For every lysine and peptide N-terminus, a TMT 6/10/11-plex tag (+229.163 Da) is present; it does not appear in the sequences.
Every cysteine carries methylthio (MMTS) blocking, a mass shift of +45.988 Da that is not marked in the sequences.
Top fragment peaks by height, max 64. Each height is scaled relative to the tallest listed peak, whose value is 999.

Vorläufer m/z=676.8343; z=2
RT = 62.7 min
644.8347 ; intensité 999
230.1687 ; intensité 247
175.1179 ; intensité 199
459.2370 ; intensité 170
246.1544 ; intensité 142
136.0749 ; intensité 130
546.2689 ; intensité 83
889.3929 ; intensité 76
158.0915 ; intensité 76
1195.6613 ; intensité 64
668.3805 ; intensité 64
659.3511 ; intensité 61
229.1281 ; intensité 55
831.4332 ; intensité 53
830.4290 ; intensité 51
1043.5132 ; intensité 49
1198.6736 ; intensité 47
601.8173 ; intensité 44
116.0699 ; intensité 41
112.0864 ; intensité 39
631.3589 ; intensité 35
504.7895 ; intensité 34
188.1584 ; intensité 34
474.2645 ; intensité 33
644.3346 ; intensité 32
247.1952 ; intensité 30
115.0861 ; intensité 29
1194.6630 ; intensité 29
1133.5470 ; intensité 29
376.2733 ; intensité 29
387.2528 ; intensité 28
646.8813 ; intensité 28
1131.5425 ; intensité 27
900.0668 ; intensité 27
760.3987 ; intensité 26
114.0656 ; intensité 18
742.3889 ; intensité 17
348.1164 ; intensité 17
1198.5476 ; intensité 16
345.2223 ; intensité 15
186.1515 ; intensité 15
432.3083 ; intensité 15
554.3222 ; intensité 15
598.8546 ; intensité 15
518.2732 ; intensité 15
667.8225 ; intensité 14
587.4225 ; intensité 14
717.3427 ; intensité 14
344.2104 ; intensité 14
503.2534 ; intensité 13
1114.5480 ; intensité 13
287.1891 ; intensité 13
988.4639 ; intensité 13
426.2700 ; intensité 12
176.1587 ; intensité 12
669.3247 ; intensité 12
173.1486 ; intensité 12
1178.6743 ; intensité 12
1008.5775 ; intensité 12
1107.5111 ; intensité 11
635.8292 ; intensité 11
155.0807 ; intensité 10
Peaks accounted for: 644.8347 [p-CH4SO++], 230.1687 [whole tag], 175.1179 [y1], 459.2370 [b3], 246.1544 [y2], 546.2689 [b4], 158.0915 [y1-NH3], 659.3511 [b5], 229.1281 [y2-NH3], 831.4332 [b7], 830.4290 [y8-CH4SO], 1043.5132 [b9-CH4SO], 112.0864 [imm(R-NH3)], 631.3589 [a5], 760.3987 [b6], 742.3889 [b6-H2O], 518.2732 [a4], 667.8225 [p-H2O++], 344.2104 [b2], 1114.5480 [b10-CH4SO], 287.1891 [b1], 1107.5111 [b9]
First choice: GGDSITAM(ox)EAR
Estimated probability: 99%
Modifications: oxidation on M8
Elemental formula: C51[13C]4H94N15[15N]O21S
Mass error: -4.7 ppm
Intensity explained: 68%
Protein: Neuropilin-2 (Nrp2, O35276)
Position in protein: 508-518
Protein's organism: Rattus norvegicus
Stretches of unproven order: M8-E9

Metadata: The study covers Mus musculus and Rattus norvegicus. The proteins were cleaved with trypsin. Instrument of acquisition: Q Exactive HF.